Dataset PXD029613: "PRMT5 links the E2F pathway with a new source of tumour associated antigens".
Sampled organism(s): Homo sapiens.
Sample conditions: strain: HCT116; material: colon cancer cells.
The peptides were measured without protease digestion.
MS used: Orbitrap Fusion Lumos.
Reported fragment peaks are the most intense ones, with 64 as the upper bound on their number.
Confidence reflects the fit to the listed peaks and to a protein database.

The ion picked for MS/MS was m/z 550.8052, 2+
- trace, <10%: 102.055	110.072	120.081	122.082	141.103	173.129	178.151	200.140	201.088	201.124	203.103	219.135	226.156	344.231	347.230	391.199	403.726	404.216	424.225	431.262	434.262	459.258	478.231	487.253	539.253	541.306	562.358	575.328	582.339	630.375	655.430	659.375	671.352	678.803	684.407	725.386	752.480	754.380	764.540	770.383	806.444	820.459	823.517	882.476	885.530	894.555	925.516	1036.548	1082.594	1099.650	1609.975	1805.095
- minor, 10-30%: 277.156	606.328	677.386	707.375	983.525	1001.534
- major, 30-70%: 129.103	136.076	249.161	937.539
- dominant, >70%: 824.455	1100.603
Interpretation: YLFDKSKTV
Posterior probability: 0.99
Mods: none | Explained intensity: 69% | Backbone bonds with an ion: 8 of 8 | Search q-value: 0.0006 | Source protein: Inhibitor of nuclear factor kappa-B kinase subunit alpha (CHUK, O15111) | Position in protein: 385-393 | Taxon: Homo sapiens
Annotation: 219.135 [y2], 347.230 [y3], 434.262 [y4], 562.358 [y5], 677.386 [y6], 824.455 [y7], 937.539 [y8], 277.156 [b2], 424.225 [b3], 539.253 [b4], 754.380 [b6], 882.476 [b7], 983.525 [b8], 201.124 [y2-H2O], 659.375 [y6-H2O], 806.444 [y7-H2O], 403.726 [y7-H2O 2+], 404.216 [y7-NH3 2+], 249.161 [a2], 1100.603 [parent], 344.231 [internal KSK], 391.199 [internal FDK], 459.258 [internal DKSK], 478.231 [internal FDKS], 120.081 [F immonium], 136.076 [Y immonium]